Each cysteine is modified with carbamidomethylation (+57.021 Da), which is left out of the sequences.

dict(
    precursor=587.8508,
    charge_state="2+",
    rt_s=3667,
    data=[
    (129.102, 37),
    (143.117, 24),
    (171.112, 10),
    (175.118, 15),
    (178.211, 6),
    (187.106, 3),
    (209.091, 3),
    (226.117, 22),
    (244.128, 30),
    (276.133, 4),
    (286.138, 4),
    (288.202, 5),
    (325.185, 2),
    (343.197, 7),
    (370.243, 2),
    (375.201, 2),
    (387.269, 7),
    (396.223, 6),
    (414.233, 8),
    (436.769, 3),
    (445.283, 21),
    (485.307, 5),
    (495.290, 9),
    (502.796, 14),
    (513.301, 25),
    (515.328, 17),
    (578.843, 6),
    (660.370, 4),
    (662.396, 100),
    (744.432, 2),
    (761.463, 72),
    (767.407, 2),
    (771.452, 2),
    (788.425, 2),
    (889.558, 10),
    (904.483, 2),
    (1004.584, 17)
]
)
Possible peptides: {"GLDKVFQVLR": 0.99}
Calculated monoisotopic mass: 1173.6870 Da; Backbone bonds with an ion: 8 of 9; Protein match: RNA polymerase-binding transcription factor CarD (carD, A0R561); Taxon: Mycolicibacterium smegmatis; Neutral mass: 1173.687 Da; Cleavage: one end was not made by the enzyme
Peak identities: 662.40 is y5, 761.46 is y6, 244.13 is DK internal, 513.30 is b5, 143.12 is a2, 445.28 is y7^2, 1004.58 is y8, 515.33 is y4, 175.12 is y1, 502.80 is y8^2, 889.56 is y7, 171.11 is b2, 495.29 is b5-H2O, 414.23 is b4, 343.20 is DKV internal, 387.27 is y3, 578.84 is prec-H2O^2, 396.22 is b4-H2O, 288.20 is y2, 485.31 is a5, 286.14 is b3, 660.37 is b6, 276.13 is FQ internal, 436.77 is y7-NH3^2, 370.24 is y3-NH3, 788.43 is b7, 744.43 is y6-NH3, 375.20 is VFQ internal

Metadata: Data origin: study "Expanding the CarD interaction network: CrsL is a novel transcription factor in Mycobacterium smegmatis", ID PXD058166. Sample organism: Mycolicibacterium smegmatis. Recorded for this sample: material: cells; genotype: CarD-FLAG; treatment: anhydrotetracycline induction; dose: 1 ng/mL anhydrotetracycline; time: exponential phase (6 h); medium: Middlebrook 7H9 with 0.2% glycerol and 0.05% Tween 80; extract: anti-FLAG immunoprecipitation eluate. The sample was digested using trypsin. Acquisition details: instrument Orbitrap Fusion Lumos, fragmentation HCD.